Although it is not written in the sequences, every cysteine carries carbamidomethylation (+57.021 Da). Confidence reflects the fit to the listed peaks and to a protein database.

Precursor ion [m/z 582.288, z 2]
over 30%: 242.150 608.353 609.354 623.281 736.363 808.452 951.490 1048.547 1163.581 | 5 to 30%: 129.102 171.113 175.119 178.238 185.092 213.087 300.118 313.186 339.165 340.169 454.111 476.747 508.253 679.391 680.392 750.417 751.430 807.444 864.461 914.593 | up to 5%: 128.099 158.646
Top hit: DPSKLDEFGR
Conf.: 0.99
Mods: none
Chemical formula: C50H78N14O18
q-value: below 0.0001
Residues the ladder does not order: E7-G9
What each peak is: 175.119 y1, 508.253 y4, 623.281 y5, 736.363 y6, 864.461 y7, 951.490 y8, 1048.547 y9, 213.087 b2, 300.118 b3, 185.092 a2, 313.186 PSK internal

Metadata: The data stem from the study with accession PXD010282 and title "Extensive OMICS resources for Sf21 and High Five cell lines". Species in the dataset: Spodoptera frugiperda and Trichoplusia ni. Experimental condition: strain: High Five; material: cells; extract: tryptic peptides, high pH reversed-phase prefractionated; method: MaxQuant Andromeda peak list, HCD FTMS. The proteins underwent trypsin digestion. Fragments with a clear isotope pattern were recalculated as singly charged ions.